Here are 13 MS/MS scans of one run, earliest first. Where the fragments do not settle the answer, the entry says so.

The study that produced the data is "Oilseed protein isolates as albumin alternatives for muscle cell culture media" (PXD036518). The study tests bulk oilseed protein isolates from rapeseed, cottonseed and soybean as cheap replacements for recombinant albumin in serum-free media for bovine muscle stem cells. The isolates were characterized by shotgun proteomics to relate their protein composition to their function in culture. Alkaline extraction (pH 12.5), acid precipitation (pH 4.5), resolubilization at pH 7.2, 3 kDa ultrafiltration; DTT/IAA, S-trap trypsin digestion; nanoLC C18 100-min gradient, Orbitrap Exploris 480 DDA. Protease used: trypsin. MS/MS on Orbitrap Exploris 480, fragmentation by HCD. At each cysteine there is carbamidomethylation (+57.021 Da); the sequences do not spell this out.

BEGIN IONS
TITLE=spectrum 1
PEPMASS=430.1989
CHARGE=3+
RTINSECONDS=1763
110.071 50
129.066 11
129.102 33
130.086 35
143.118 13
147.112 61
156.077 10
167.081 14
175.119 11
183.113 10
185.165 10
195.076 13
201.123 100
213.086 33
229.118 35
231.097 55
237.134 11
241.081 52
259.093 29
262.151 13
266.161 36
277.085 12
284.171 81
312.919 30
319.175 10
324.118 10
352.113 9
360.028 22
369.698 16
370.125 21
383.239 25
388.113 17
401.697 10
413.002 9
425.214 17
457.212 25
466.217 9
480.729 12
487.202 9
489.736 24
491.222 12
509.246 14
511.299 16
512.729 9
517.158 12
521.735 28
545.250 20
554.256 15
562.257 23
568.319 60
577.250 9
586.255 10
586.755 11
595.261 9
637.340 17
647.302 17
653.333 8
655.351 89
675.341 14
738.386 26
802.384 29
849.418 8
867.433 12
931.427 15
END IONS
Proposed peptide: VEEEM[Oxidation]SGQVHK, 99%
Mods: oxidation on M5
Monoisotopic mass: 1287.5765 Da
Precursor error: -1.3 ppm
Matched intensity: 68%
Order not shown by the fragments: none
Annotated peaks: immonium H at 110.071; y1-H2O at 129.102; y1-NH3 at 130.086; y1 at 147.112; a2 at 201.123; b2 at 229.118; EE-CO internal at 231.097; VH internal at 237.134; EE-H2O internal at 241.081; EE internal at 259.093; y2-H2O at 266.161; EM[Oxidation] internal at 277.085; y2 at 284.171; y6-H2O(2+) at 319.175; y7-CH4SO(2+) at 369.698; y3 at 383.239; y7(2+) at 401.697; y8-H2O(2+) at 457.212; y8(2+) at 466.217; b4 at 487.202; y4 at 511.299; y9-H2O(2+) at 521.735; y5 at 568.319; y10-H2O(2+) at 586.255; y10-H2O(2+)+i at 586.755; y10(2+) at 595.261; y6-H2O at 637.340; y6 at 655.351; y7-CH4SO at 738.386; y7 at 802.384; y8-CH4SO at 867.433; y8 at 931.427

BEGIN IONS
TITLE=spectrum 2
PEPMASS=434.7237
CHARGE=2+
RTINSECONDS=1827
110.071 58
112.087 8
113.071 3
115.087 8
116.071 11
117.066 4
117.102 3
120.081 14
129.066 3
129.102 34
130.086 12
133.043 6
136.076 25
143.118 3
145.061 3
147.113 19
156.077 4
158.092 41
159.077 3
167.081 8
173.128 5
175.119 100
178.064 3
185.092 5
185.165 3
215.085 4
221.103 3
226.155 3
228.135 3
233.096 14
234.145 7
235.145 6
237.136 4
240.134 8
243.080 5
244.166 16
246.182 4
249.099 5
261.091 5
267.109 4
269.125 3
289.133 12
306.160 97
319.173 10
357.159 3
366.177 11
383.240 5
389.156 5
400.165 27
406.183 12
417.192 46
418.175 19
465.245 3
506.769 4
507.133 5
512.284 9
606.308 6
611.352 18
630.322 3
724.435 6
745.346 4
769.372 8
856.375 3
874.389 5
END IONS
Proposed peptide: VYEKDSK, 55%
Annotated peaks: y1-H2O at 129.102; y1-NH3 at 130.086; immonium Y at 136.076; y1 at 147.113; y2 at 234.145; a2 at 235.145; y5 at 606.308; y6 at 769.372

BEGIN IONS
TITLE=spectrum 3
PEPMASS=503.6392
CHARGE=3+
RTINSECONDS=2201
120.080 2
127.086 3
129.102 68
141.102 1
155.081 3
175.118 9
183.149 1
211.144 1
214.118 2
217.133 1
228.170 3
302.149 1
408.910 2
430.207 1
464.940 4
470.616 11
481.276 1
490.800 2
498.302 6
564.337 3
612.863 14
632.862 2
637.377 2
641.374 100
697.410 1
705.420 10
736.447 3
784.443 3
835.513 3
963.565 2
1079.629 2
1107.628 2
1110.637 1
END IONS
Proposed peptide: VKGPFQVVRP[Oxidation]PLR, 40%; VKGPFQVVRPP[Oxidation]LR, 30%
Too few site-determining ions to place the modification firmly.
Annotated peaks under the best match: immonium F at 120.080; GP-CO internal at 127.086; GP internal at 155.081; y1 at 175.118; b2-NH3 at 211.144; b2 at 228.170; GPF internal at 302.149; y10(3+) at 408.910; GPFQ internal at 430.207; y12(3+) at 470.616; y4-NH3 at 481.276; y8(2+) at 490.800; y4 at 498.302; y9(2+) at 564.337; y10(2+) at 612.863; y11-NH3(2+) at 632.862; y5-NH3 at 637.377; y11(2+) at 641.374; y12(2+) at 705.420; y6-NH3 at 736.447; y7-NH3 at 835.513; y8-NH3 at 963.565; b10-NH3 at 1107.628; y9-NH3 at 1110.637

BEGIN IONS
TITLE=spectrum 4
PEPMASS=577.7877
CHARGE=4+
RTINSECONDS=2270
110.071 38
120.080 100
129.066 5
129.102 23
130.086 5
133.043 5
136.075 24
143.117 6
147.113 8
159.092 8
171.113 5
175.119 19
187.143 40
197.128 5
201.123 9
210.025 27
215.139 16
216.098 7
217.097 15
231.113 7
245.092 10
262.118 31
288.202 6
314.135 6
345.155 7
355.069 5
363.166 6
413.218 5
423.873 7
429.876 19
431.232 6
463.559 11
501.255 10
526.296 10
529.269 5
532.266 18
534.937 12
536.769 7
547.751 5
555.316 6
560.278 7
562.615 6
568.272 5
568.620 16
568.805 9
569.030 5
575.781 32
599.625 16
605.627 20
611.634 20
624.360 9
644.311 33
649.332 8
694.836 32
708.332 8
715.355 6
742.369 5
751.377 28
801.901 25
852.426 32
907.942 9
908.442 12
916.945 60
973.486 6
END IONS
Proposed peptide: FNTIETTLTHSSGP[Oxidation]ASYGRPR, 65%; FNTIETTLTHSSGPASYGRP[Oxidation]R, 5%
Too few site-determining ions to place the modification firmly.
Annotated peaks under the best match: immonium H at 110.071; immonium F at 120.080; immonium Y at 136.075; y1 at 175.119; TI-CO internal at 187.143; TI-H2O internal at 197.128; TI internal at 215.139; NT internal at 216.098; b2-NH3 at 245.092; b2 at 262.118; b3-H2O at 345.155; b3 at 363.166; y12(3+) at 429.876; y13(3+) at 463.559; y14(3+) at 501.255; y10(2+) at 532.266; y15(3+) at 534.937; y16(3+) at 568.620; y11(2+) at 575.781; y17(3+) at 611.634; y12(2+) at 644.311; y18(3+) at 649.332; y13(2+) at 694.836; y14-H2O(2+) at 742.369; y14(2+) at 751.377; y15(2+) at 801.901; y16(2+) at 852.426; y17-H2O(2+) at 907.942; y17-H2O(2+)+i at 908.442; y17(2+) at 916.945; y18(2+) at 973.486

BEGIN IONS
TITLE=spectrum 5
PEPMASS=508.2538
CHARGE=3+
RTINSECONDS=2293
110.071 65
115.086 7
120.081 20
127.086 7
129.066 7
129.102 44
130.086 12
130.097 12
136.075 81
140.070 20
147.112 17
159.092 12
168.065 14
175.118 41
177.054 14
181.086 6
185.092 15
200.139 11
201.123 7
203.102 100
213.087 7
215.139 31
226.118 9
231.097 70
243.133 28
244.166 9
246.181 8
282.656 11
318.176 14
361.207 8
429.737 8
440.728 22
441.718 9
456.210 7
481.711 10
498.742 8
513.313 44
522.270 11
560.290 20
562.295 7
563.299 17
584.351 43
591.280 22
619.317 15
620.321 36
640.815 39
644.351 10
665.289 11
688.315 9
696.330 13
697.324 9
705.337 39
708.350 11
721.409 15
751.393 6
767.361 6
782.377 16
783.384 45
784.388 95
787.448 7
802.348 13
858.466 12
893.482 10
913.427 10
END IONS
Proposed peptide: IEVWDHHAPQLR with a sodium ion in place of a proton (+21.982 Da); the site is not settled, 90%
Annotated peaks: immonium H at 110.071; immonium W at 159.092; y1 at 175.118; a2 at 215.139; b2 at 243.133; y6(2+) at 361.207; y7(2+) at 429.737; y4 at 513.313; y5 at 584.351; y9(2+) at 591.280; y10(2+) at 640.815; b5 at 665.289; y11-H2O(2+) at 696.330; y11(2+) at 705.337; y6 at 721.409; b6 at 802.348; y7 at 858.466

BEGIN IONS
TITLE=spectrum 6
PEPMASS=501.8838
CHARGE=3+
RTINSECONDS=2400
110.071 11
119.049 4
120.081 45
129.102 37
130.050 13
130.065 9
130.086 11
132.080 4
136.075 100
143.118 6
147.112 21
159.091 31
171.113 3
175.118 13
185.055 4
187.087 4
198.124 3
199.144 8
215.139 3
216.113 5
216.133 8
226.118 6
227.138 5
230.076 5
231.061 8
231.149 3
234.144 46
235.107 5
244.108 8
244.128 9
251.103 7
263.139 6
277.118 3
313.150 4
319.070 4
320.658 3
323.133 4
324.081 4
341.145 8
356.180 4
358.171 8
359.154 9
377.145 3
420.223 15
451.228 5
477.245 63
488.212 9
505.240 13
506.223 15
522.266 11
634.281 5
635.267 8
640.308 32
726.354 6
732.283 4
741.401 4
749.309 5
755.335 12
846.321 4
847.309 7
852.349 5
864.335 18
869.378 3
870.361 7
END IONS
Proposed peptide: KN[Deamidated]DFENDYGWSK, 70%; KNDFEN[Deamidated]DYGWSK, 25%
Too few site-determining ions to place the modification firmly.
Annotated peaks under the best match: immonium F at 120.081; y1-H2O at 129.102; y1-NH3 at 130.086; immonium Y at 136.075; y1 at 147.112; immonium W at 159.091; GW-CO internal at 216.113; a2 at 216.133; b2-H2O at 226.118; ND internal at 230.076; N[Deamidated]D internal at 231.061; y2 at 234.144; GW internal at 244.108; b2 at 244.128; FE internal at 277.118; y5(2+) at 320.658; b3-H2O at 341.145; b3 at 359.154; y3 at 420.223; y4 at 477.245; b4-H2O at 488.212; b4 at 506.223; b5 at 635.267; y5 at 640.308; b6-NH3 at 732.283; b6 at 749.309; y6 at 755.335; b7-H2O at 846.321; b7-NH3 at 847.309; y7-NH3 at 852.349; b7 at 864.335; y7 at 869.378

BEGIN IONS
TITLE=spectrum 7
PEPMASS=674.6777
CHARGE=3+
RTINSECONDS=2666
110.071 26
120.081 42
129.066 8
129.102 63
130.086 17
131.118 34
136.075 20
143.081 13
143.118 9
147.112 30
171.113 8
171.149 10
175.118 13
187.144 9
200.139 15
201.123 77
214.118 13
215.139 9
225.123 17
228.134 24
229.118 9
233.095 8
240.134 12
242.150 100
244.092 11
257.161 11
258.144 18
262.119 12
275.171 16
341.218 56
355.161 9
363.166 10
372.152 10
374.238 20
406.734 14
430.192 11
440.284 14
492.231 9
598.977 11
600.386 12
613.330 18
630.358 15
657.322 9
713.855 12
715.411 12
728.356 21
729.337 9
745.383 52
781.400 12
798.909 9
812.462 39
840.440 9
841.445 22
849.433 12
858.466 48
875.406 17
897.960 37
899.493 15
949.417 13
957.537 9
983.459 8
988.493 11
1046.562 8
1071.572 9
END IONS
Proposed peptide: not identified

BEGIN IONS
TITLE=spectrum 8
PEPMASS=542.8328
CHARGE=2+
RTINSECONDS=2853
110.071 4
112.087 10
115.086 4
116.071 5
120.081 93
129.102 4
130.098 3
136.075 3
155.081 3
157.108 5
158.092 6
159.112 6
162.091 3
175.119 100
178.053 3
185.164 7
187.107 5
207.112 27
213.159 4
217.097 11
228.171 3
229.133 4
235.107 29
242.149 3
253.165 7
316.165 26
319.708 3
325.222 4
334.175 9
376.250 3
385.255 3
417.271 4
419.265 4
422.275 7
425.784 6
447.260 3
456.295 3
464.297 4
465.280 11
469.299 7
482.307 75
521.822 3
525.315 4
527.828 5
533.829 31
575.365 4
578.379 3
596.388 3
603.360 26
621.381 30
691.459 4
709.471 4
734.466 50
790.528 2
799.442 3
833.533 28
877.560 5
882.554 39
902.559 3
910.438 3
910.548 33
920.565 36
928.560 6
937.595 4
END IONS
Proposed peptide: FSVIRPPLR, 99%
Mods: none
Monoisotopic mass: 1083.6553 Da
Precursor error: -3.9 ppm
Matched intensity: 87%
Order not shown by the fragments: P7-L8
Annotated peaks: immonium R-NH3 at 112.087; immonium F at 120.081; y1-H2O at 157.108; y1-NH3 at 158.092; SV-CO internal at 159.112; y1 at 175.119; VI-CO internal at 185.164; SV internal at 187.107; a2 at 207.112; VI internal at 213.159; b2-H2O at 217.097; b2 at 235.107; b3-H2O at 316.165; y5(2+) at 319.708; b3 at 334.175; y6(2+) at 376.250; y3 at 385.255; y7-NH3(2+) at 417.271; a4 at 419.265; y7(2+) at 425.784; b4 at 447.260; SVIR internal at 456.295; y4-H2O at 464.297; y4-NH3 at 465.280; y8(2+) at 469.299; y4 at 482.307; precursor-H2O(2+) at 533.829; a5 at 575.365; b5 at 603.360; y5-NH3 at 621.381; y6-NH3 at 734.466; y7-NH3 at 833.533; a8 at 882.554; b8 at 910.548; y8-NH3 at 920.565; y8 at 937.595

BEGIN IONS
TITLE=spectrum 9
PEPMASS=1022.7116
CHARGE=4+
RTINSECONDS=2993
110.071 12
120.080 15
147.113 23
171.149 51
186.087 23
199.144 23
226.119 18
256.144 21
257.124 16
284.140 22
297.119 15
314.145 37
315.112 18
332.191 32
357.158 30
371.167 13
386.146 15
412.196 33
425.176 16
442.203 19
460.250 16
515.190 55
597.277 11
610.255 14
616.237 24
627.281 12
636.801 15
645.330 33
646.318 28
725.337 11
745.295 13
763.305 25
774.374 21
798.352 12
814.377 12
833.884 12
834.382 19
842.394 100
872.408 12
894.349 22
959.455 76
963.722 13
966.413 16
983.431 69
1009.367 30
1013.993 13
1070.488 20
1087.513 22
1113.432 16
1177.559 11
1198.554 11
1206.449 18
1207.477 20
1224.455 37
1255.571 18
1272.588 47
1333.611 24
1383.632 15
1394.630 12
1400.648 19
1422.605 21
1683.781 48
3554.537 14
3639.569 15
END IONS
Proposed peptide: VVPGCAETFMDSQPMQGQQQGQPWQGQQGQQ[Deamidated]GQQGQK, 55%; VVPGCAETFMDSQPMQGQQQGQPWQGQQGQQGQ[Deamidated]QGQK, 30%
Too few site-determining ions to place the modification firmly.
Annotated peaks under the best match: immonium F at 120.080; y1 at 147.113; a2 at 171.149; QG internal at 186.087; b2 at 199.144; QP internal at 226.119; PW-CO internal at 256.144; QQ internal at 257.124; PW internal at 284.140; QGQ internal at 314.145; PGC internal at 315.112; y3 at 332.191; QPM internal at 357.158; GQQG internal at 371.167; PGCA internal at 386.146; QPW internal at 412.196; QGQQ internal at 442.203; y4 at 460.250; PGCAE internal at 515.190; PWQGQ internal at 597.277; PGCAET internal at 616.237; y12(2+) at 636.801; y6 at 645.330; PWQGQQ internal at 725.337; y7 at 774.374; b8 at 814.377; y15-NH3(2+) at 833.884; y15-NH3(2+)+i at 834.382; y15(2+) at 842.394; y9 at 959.455; y10-NH3 at 1070.488; y10 at 1087.513; y11-NH3 at 1198.554; y12-NH3 at 1255.571; y12 at 1272.588; y24(2+) at 1333.611; y13-NH3 at 1383.632; y13 at 1400.648; b13 at 1422.605; y15 at 1683.781

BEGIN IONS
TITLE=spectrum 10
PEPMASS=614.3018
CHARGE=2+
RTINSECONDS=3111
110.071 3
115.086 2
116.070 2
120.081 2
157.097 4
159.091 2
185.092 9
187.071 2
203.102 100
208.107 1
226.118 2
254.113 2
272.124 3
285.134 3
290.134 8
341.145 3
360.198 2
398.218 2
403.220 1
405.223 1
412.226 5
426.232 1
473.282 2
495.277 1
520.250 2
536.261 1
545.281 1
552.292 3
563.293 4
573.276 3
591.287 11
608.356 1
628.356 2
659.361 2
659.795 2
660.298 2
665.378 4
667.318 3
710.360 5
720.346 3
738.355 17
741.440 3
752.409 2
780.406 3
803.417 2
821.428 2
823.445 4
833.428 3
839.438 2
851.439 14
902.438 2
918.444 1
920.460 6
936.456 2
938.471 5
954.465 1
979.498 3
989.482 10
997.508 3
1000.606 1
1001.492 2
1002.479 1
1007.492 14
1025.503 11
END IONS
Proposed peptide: VE[Dehydrated]VDPRM[Oxidation]ISSP, 65%; VE[Dehydrated]VDP[Oxidation]RMISSP, 10%; VEVD[Dehydrated]PRM[Oxidation]ISSP, 10%
Too few site-determining ions to place the modification firmly.
Annotated peaks under the best match: y1 at 116.070; y2-H2O at 185.092; y2 at 203.102; y3-H2O at 272.124; y3 at 290.134; y4 at 403.220; y7 at 803.417; y8 at 918.444; b8-H2O at 920.460; b8 at 938.471; a9 at 997.508; b9-H2O at 1007.492; b9 at 1025.503

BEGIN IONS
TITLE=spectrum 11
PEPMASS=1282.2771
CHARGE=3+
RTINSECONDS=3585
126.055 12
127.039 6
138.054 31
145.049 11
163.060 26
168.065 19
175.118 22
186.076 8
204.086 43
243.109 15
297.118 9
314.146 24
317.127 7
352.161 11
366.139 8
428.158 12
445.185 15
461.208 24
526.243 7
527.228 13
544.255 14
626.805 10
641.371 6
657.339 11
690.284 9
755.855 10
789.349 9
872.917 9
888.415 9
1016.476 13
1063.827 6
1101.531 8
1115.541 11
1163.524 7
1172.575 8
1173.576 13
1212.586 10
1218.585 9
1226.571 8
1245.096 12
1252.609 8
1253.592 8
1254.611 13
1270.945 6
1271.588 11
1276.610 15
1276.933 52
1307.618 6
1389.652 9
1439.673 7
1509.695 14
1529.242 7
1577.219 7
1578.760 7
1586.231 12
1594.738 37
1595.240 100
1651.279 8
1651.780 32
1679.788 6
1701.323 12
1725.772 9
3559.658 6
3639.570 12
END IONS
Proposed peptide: QNAMVLPQWNANANAVLYVTHGEAHVQVVNDNGDR, 40%
Annotated peaks: y1 at 175.118; b2 at 243.109; b3-NH3 at 297.118; b3 at 314.146; NAM internal at 317.127; b4-NH3 at 428.158; b4 at 445.185; y4 at 461.208; b5-H2O at 526.243; b5-NH3 at 527.228; b5 at 544.255; y11(2+) at 626.805; b6 at 657.339; y6 at 690.284; y7 at 789.349; y8 at 888.415; y9 at 1016.476; y10 at 1115.541; y11 at 1252.609; b11 at 1253.592; precursor-NH3(3+) at 1276.610; y14 at 1509.695; y29-NH3(2+) at 1586.231

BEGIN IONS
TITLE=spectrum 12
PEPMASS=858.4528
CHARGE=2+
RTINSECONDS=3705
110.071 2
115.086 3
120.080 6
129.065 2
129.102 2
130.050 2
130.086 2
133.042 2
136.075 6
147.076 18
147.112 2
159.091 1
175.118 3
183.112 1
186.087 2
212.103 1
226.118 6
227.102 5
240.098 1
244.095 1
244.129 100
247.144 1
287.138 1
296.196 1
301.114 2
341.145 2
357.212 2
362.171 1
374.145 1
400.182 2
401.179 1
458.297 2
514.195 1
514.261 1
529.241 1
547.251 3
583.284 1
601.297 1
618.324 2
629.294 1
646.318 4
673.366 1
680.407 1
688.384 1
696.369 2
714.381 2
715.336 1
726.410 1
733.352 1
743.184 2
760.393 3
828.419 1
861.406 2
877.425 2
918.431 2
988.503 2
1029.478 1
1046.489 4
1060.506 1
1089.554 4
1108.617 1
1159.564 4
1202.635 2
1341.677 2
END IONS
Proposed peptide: VFDGQVSQGQLLSIPQ, 99%
Mods: none
Monoisotopic mass: 1714.8890 Da
Precursor error: +1.2 ppm
Matched intensity: 72%
Order not shown by the fragments: V1-F2, G4-Q5, L12-S13
Annotated peaks: immonium F at 120.080; y1-H2O at 129.065; y1-NH3 at 130.050; y1 at 147.076; GQ internal at 186.087; y2-H2O at 226.118; y2-NH3 at 227.102; y2 at 244.129; b2 at 247.144; DGQ internal at 301.114; y3 at 357.212; b3 at 362.171; DGQV internal at 400.182; b4-H2O at 401.179; b5-H2O at 529.241; b5 at 547.251; a6 at 618.324; b6-NH3 at 629.294; b6 at 646.318; b7-H2O at 715.336; b7 at 733.352; b8 at 861.406; b9 at 918.431; b10 at 1046.489; b11 at 1159.564; b13-H2O at 1341.677

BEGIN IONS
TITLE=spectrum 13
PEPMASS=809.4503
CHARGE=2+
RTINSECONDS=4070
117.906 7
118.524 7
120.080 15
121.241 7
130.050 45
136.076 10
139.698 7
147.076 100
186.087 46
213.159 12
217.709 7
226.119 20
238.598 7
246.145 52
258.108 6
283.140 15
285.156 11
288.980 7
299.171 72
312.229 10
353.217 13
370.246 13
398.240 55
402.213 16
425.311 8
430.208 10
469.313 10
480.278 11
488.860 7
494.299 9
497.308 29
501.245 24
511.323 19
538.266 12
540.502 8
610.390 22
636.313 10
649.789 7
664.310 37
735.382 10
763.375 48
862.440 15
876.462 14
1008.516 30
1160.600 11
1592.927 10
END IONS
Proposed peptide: GQLVVIPQGFAYVVQ, 99%
Mods: none
Monoisotopic mass: 1616.8926 Da
Precursor error: -4.1 ppm
Matched intensity: 70%
Order not shown by the fragments: G1-Q2, P7-V13
Annotated peaks: immonium F at 120.080; y1-NH3 at 130.050; immonium Y at 136.076; y1 at 147.076; b2 at 186.087; LV internal at 213.159; PQ internal at 226.119; y2 at 246.145; PQG internal at 283.140; b3 at 299.171; LVV internal at 312.229; a4 at 370.246; b4 at 398.240; LVVI internal at 425.311; PQGF internal at 430.208; a5 at 469.313; b5-NH3 at 480.278; b5 at 497.308; PQGFA internal at 501.245; b6 at 610.390; PQGFAY internal at 664.310; y9 at 1008.516